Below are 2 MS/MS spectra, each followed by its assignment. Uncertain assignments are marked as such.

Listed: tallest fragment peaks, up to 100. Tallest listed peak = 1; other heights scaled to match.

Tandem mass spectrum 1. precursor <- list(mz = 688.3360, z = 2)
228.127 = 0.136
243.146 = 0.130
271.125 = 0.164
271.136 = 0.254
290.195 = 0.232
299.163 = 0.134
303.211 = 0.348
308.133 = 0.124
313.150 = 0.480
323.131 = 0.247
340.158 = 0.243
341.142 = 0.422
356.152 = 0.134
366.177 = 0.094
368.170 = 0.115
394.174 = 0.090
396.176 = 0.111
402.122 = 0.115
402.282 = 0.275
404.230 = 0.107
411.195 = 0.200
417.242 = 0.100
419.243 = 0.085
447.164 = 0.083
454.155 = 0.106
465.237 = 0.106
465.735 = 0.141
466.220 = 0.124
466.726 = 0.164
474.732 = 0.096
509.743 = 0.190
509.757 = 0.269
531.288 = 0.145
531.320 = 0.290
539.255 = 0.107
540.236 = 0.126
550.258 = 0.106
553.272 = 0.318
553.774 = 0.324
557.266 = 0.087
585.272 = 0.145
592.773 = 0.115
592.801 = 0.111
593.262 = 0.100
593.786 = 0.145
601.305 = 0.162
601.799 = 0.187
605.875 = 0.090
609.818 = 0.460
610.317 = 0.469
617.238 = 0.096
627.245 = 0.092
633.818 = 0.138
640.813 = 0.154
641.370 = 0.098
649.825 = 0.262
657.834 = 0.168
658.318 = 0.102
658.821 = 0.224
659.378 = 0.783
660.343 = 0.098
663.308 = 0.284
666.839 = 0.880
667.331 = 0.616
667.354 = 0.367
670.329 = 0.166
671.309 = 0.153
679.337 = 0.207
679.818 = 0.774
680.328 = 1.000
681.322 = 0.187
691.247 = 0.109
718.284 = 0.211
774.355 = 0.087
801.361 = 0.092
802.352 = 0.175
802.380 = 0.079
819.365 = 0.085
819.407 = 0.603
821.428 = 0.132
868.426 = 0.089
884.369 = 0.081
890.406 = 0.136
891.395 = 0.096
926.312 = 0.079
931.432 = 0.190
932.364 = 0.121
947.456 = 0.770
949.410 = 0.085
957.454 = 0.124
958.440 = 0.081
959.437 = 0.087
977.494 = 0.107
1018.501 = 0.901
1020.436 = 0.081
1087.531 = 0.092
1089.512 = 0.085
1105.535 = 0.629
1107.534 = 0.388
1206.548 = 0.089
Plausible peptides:
1. [+43.0058]-NLSAQC[+57.0215]QEVRK - likely, 75%
Observed mass: 1374.657 Da
Peak annotations:
y8+ 1018.501
y5+ 659.378
prec-NH3++ 679.818
y7+ 947.456
y9+ 1105.535
y6+ 819.407
y10++ iso1 610.317
y10++ 609.818
b3-NH3+ 341.142
y2+ 303.211
y9++ iso1 553.774
y9++ 553.272
y4+ 531.320
y3+ 402.282
y8++ 509.757
b2+ 271.136
b3-H2O+ 340.158
prec-H2O++ 679.337
b4-H2O+ 411.195
y10-NH3++ 601.305
a2+ 243.146
b5-NH3+ 540.236
b5-H2O+ 539.255
y7-H2O++ 465.237
y5-H2O+ 641.370
y9-H2O+ 1087.531
b5+ 557.266
internal SAQC[+57.0215] 447.164
y6-NH3+ 802.380

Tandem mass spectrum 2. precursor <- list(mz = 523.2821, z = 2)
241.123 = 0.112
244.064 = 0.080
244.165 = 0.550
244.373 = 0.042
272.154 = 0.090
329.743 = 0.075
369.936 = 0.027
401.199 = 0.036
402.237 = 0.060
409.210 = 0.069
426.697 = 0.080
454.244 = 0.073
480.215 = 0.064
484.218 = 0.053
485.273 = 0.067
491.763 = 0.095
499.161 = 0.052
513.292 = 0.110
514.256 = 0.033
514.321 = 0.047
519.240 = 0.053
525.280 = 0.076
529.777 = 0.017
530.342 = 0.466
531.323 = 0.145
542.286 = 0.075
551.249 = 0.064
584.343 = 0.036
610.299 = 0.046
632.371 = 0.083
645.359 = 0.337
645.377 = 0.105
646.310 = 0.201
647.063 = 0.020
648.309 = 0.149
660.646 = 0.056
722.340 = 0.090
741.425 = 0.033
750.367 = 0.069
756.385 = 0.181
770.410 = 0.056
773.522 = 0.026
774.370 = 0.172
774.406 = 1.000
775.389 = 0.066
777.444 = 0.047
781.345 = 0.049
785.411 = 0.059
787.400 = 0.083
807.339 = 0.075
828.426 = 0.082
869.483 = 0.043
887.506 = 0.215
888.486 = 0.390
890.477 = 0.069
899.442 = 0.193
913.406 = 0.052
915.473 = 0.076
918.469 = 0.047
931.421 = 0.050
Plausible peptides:
1. [+57.0215]-TIEDLRNK - toss-up, 55%
Observed mass: 1044.550 Da
Peak annotations:
y6+ 774.406
a2+ 244.165
y4+ 530.342
y5+ 645.359
y7+ 887.506
b7+ 899.442
y6-H2O+ 756.385
b2+ 272.154
b6+ 785.411
y7-H2O+ 869.483
b3+ 401.199
internal EDLR 514.256

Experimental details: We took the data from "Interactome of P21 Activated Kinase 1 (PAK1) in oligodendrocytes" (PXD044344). Biological source: Rattus norvegicus. The study asks which proteins bind P21-activated kinase 1 (PAK1) in oligodendrocytes, to find candidate regulators that keep PAK1 inactive during myelin formation. PAK1 was immunoprecipitated from primary rat oligodendrocyte cultures and its binding partners were identified by mass spectrometry. The proteins were cleaved with trypsin. The instrument in this experiment was timsTOF Pro.